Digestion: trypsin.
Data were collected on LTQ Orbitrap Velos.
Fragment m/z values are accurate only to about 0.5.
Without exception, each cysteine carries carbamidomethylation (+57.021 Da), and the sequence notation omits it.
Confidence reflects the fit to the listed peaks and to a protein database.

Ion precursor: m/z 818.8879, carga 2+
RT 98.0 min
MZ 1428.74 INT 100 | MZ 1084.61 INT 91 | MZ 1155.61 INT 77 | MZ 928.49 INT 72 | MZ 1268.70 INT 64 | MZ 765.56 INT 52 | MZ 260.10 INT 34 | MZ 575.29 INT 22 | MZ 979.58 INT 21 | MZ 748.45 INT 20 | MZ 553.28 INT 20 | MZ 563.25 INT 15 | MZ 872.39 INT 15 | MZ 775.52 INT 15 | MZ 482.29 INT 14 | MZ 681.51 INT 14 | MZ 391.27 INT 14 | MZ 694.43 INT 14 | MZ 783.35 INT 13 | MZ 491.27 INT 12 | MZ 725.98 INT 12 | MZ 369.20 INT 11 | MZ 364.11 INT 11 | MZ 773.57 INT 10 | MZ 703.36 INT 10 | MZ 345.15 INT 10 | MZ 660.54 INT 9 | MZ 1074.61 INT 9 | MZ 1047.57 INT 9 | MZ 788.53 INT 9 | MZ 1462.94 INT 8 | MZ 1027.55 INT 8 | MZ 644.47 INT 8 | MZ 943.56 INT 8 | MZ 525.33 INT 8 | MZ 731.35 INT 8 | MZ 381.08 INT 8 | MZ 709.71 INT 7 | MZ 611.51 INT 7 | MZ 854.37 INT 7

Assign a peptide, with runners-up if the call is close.
HACLAGVYAMESATR (prob. 98%)

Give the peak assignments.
[(369.20, "b3"), (482.29, "b4"), (525.33, "a5"), (553.28, "b5"), (563.25, "y5"), (681.51, "b13(2+) or a7"), (694.43, "y6"), (748.45, "y7-17"), (765.56, "y7"), (854.37, "b8-18"), (872.39, "b8"), (928.49, "y8"), (943.56, "b9"), (1027.55, "y9"), (1074.61, "b10"), (1084.61, "y10"), (1155.61, "y11"), (1268.70, "y12"), (1428.74, "y13")]

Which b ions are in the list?
b3, b4, b5, b8, b9 and b10.

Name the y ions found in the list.
y5, y6, y7, y8, y9, y10, y11, y12 and y13.

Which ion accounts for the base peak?
The peak at m/z 1428.74 comes from y13, that is, the last 13 residues (CLAGVYAMESATR), charge 1+.